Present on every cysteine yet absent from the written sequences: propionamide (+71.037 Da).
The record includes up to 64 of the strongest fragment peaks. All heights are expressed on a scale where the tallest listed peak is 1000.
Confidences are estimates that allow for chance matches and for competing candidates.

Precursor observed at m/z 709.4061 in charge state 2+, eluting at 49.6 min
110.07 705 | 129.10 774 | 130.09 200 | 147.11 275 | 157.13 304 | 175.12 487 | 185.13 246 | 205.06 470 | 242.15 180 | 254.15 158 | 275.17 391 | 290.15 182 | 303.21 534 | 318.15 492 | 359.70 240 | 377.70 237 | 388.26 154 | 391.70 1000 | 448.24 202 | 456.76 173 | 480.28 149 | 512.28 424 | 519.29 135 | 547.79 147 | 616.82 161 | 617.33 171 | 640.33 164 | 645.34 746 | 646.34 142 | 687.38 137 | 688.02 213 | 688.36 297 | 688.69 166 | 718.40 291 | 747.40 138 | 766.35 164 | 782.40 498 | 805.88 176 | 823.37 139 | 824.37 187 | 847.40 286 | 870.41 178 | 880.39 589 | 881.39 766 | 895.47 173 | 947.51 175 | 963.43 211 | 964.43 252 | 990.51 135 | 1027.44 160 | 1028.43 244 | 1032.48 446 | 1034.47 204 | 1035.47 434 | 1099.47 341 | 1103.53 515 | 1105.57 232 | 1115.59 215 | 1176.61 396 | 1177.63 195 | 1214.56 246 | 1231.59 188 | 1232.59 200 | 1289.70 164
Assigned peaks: y1 175.12 | y2 303.21 | y4 519.29 | y6 747.40 | y8 947.51 | y10 1105.57 | b11 1115.59 | y11 1176.61 | y12 1289.70
Sequence: KLASASLLDTDKR
Confidence: high
Modified residues: none
Precursor mass error: +2.8 ppm
Explained intensity: 13%
Precursor neutral mass: 1416.798 Da

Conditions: Source organism: Homo sapiens. The peptides come from proteins digested with trypsin. Note that the data were acquired on Q Exactive HF with HCD fragmentation.